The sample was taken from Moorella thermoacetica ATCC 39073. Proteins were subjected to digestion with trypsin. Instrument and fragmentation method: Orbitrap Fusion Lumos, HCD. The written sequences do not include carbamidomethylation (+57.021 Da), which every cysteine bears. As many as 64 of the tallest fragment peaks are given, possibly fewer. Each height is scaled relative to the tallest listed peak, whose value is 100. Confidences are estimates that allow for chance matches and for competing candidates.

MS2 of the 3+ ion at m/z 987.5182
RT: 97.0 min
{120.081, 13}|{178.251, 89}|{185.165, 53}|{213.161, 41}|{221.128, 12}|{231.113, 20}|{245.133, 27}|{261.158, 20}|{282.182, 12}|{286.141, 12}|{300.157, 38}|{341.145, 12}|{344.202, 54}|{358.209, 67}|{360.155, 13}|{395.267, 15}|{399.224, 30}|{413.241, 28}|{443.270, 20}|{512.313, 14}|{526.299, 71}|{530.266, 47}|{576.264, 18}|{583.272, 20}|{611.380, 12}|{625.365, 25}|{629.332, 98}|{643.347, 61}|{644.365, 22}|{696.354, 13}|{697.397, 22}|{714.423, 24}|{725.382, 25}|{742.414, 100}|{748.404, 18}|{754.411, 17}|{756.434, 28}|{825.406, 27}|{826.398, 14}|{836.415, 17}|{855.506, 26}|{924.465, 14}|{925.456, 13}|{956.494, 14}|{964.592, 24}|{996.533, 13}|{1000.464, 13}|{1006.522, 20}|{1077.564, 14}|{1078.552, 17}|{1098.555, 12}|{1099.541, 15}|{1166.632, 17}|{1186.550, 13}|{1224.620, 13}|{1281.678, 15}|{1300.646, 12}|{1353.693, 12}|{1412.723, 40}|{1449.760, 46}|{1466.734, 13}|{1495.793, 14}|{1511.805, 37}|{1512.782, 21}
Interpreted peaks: 261.158 = y2 +NK, 358.209 = y3 +P, 526.299 = y5 +PA, 625.365 = y6 +V, 754.411 = y7 +E, 996.533 = y9 +EI, 1166.632 = y11 +GL, 1449.760 = y14 +PGE, 725.382 = y14^2, 213.161 = b2 +LV, 1281.678 = b12, 1412.723 = b13 +M, 1511.805 = b14 +V, 395.267 = b4-H2O, 714.423 = b7-H2O, 185.165 = a2, 300.157 = EGL internal, 341.145 = PGEG internal, 413.241 = GLEI internal, 583.272 = PGEGLE internal
Candidates, best first:
#1 LVLSVGYSHPVEMVPGEGLEIEVPAPNK (prob. 90%)
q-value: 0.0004 | Protein match: Large ribosomal subunit protein uL6 (rplF, Q2RFR2) | Location: 103-130 | Species: Moorella thermoacetica | Residues the ladder does not order: L1-V2, L3-E12, P15-E17, G18-L19, E20-I21, P24-A25, N27-K28
Apparently also in the isolation window: FTEEGGQFAGLFIDEANK, 2+, precursor 986.97. Ions: 576.264 = y5, 836.415 = y7, 1006.522 = y9, 1077.564 = y10, 1224.620 = y11, 1466.734 = y14